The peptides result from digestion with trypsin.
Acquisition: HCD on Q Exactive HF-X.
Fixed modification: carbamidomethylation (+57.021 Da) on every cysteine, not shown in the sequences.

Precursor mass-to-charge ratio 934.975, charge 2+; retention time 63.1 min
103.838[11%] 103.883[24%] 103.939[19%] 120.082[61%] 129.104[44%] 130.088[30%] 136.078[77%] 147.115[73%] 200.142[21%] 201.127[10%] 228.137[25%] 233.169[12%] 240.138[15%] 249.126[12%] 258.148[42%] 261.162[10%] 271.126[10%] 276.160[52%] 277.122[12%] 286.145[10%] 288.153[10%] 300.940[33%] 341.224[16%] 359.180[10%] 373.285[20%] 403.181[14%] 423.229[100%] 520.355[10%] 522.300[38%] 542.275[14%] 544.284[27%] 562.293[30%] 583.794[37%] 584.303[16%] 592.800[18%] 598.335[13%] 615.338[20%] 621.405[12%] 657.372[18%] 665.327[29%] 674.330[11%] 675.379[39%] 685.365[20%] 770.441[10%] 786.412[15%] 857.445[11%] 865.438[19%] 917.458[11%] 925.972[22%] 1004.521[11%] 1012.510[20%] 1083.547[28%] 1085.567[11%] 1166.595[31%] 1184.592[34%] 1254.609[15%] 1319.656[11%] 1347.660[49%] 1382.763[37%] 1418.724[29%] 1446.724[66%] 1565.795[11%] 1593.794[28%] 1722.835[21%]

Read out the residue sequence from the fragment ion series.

Taking the precursor at m/z 934.975 with its charge of 2+, we get a neutral mass of 1867.935 Da.

We read the y series from the C-terminus, starting from water plus a proton (19.018):
y1 147.115: +128.097 = K
y2 276.160: +129.045 = E
y3 423.229: +147.069 = F
y4 522.300: +99.071 = V
y5 685.365: +163.065 = Y
y6 786.412: +101.047 = T
y7 857.445: +71.033 = A
y8 1004.521: +147.076 = F
y10 1254.609: +250.088 = maybe S + Y; order not shown
From the final y ion to the whole peptide (MH+): 614.33 = a gap that this step does not resolve

b series, N-terminal end first, starting from the mass of a proton (1.007):
b2 288.153: +287.146 = maybe M + R, or T + W; order not shown
b3 403.181: +115.028 = D
b5 615.338: +212.157 = maybe L/I + V; order not shown
b7 865.438: +250.100 = maybe S + Y; order not shown
b8 1012.510: +147.072 = F
b9 1083.547: +71.037 = A
b10 1184.592: +101.045 = T
b11 1347.660: +163.068 = Y
b12 1446.724: +99.064 = V
b13 1593.794: +147.070 = F
b14 1722.835: +129.041 = E
The gap from the last b ion to the whole peptide (MH+, less water) is 128.10, which corresponds to K

These singly charged ions give only part of the sequence: <287.146>D<212.157><250.100>FATYVFEK.

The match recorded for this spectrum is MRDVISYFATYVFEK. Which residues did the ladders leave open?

287.146 = MR (calculated 287.142)
212.157 = VI (calculated 212.152)
250.100 = SY (calculated 250.095)
The peptide's calculated mass is 1867.918 Da.

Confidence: 99%
Peaks accounted for: imm. F = 120.082 | y1-H2O = 129.104 | y1-NH3 = 130.088 | imm. Y = 136.078 | y1 = 147.115 | int IS = 201.127 | int FE-CO = 249.126 | y2-H2O = 258.148 | b2-NH3 = 271.126 | y2 = 276.160 | int FE = 277.122 | b2 = 288.153 | b3 = 403.181 | y3 = 423.229 | y4 = 522.300 | b9(2+) = 542.275 | b10-H2O(2+) = 583.794 | y9(2+) = 584.303 | b10(2+) = 592.800 | b5 = 615.338 | b11-H2O(2+) = 665.327 | b11(2+) = 674.330 | y5 = 685.365 | y6 = 786.412 | y7 = 857.445 | b7 = 865.438 | precursor-H2O(2+) = 925.972 | y8 = 1004.521 | b8 = 1012.510 | b9 = 1083.547 | b10-H2O = 1166.595 | b10 = 1184.592 | y10 = 1254.609 | a11 = 1319.656 | b11 = 1347.660 | a12 = 1418.724 | b12 = 1446.724 | a13 = 1565.795 | b13 = 1593.794 | b14 = 1722.835